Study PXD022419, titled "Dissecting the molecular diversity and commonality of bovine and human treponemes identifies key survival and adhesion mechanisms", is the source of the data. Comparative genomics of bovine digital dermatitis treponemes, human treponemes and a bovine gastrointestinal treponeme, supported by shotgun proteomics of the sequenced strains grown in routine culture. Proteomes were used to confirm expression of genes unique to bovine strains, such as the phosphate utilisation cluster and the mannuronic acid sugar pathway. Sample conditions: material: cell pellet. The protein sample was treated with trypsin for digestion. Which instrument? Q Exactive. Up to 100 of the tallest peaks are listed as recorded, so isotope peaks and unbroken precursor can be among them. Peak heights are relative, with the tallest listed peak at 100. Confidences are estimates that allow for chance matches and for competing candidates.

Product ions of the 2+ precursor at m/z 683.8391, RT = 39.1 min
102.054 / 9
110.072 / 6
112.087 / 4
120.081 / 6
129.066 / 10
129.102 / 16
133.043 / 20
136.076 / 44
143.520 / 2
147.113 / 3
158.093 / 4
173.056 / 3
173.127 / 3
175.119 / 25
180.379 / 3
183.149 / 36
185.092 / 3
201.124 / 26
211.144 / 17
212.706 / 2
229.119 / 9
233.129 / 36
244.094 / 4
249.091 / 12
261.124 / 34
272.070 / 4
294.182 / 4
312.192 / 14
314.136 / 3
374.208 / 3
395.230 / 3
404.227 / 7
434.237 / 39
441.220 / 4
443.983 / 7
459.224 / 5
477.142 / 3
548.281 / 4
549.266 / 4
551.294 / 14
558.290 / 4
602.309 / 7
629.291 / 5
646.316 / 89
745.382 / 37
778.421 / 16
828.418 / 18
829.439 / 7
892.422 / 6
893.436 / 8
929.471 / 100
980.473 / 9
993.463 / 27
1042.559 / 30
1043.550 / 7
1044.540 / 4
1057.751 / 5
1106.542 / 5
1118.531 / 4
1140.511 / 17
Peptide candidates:
1. YPITM[+15.9949]VPDTTGR, 99%
Theoretical neutral mass: 1365.6599 Da
Intensity explained: 70%
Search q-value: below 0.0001
What each peak is: 112.087 [immonium R-NH3], 136.076 [immonium Y], 158.093 [y1-NH3], 175.119 [y1], 183.149 [internal PI-CO], 211.144 [internal PI], 233.129 [a2], 249.091 [internal TM[+15.9949]], 261.124 [b2], 294.182 [internal PIT-H2O], 312.192 [internal PIT], 314.136 [internal PDT], 374.208 [b3], 434.237 [y4], 549.266 [y5], 558.290 [b5-CH4SO], 602.309 [y11²⁺], 629.291 [y6-NH3], 646.316 [y6], 745.382 [y7], 828.418 [y8-CH4SO], 892.422 [y8], 929.471 [y9-CH4SO], 993.463 [y9], 1042.559 [y10-CH4SO]